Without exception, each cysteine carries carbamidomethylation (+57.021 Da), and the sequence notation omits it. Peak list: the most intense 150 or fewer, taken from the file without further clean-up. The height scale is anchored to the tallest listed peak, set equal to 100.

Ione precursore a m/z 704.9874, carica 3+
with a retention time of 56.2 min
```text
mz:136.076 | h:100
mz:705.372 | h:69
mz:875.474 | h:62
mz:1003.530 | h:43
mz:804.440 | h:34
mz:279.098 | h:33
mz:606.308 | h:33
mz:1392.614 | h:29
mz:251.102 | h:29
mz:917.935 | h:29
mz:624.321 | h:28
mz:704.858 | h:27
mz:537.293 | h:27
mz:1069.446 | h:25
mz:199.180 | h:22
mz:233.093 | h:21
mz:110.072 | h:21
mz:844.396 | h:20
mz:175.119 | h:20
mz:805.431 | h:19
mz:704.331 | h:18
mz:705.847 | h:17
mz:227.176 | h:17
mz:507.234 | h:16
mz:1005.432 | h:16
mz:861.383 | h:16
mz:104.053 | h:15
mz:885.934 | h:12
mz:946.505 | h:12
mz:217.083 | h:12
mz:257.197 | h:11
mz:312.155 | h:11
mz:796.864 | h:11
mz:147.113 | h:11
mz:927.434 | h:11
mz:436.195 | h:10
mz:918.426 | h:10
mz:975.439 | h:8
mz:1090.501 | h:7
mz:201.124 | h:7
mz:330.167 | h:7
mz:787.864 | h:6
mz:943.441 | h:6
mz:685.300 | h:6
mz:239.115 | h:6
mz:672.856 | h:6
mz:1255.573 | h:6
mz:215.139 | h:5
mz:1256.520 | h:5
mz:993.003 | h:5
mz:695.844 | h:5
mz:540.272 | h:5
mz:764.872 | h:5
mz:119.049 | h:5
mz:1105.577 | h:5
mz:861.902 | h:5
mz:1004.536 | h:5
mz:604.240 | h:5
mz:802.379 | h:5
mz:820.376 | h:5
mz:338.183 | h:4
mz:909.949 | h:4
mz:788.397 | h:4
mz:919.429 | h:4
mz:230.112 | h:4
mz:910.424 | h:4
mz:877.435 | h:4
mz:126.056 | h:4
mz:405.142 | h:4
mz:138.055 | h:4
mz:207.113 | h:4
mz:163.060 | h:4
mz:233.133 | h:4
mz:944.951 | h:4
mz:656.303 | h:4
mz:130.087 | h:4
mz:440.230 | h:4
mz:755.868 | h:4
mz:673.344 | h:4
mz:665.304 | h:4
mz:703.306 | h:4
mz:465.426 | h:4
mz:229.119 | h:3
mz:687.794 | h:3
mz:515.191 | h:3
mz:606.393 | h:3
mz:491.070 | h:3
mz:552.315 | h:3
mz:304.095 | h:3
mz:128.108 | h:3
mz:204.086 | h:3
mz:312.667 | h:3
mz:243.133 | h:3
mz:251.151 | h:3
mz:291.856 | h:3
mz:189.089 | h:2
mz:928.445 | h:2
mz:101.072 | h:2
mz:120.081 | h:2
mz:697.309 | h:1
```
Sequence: YDLESIHTYM[Oxidation]GYSPQHR
Probability correct: 0.99
Modified residues: oxidation on M10
Elemental formula: C93H133N25O30S
Intensity explained: 45%
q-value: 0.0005
Ion assignments: 136.076 is immonium Y | 279.098 is b(2) | 606.308 is y(5)-H2O | 1392.614 is y(11) | 251.102 is a(2) | 917.935 is y(15) 2+ | 624.321 is y(5) | 537.293 is y(4) | 110.072 is immonium H | 844.396 is y(7) | 175.119 is y(1) | 861.383 is y(14) 2+ | 104.053 is immonium M | 885.934 is y(15)-CH4SO 2+ | 217.083 is int(ES) | 312.155 is int(LES-H2O) | 796.864 is y(13) 2+ | 975.439 is y(16) 2+ | 1090.501 is y(9)-CH4SO | 201.124 is int(SI) | 330.167 is int(LES) | 787.864 is y(13)-H2O 2+ | 943.441 is y(16)-CH4SO 2+ | 239.115 is int(HT) | 1255.573 is y(10) | 215.139 is int(LE-CO) | 764.872 is y(13)-CH4SO 2+ | 338.183 is int(SIH) | 440.230 is y(3) | 229.119 is int(DL) | 687.794 is y(11)-H2O 2+ | 312.667 is y(5) 2+ | 243.133 is int(LE) | 251.151 is int(IH) | 189.089 is int(ES-CO) | 101.072 is immonium Q
Looks chimeric with: GDMTGAAVVVATCR (2+, m/z 704.34): 304.095 is b(3) | 405.142 is b(4) | 436.195 is y(3) | 507.234 is y(4) | 604.240 is b(7) | 703.306 is b(8) | 705.372 is y(6) | 802.379 is b(9) | 804.440 is y(7) | 875.474 is y(8) | 1003.530 is y(10)

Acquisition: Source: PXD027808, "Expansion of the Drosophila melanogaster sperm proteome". Organism: Drosophila melanogaster. The sample: strain: w1118; material: sperm from seminal vesicles; time: 7 days old; medium: cornmeal medium. Cleavage enzyme: trypsin. MS/MS acquired on Q Exactive.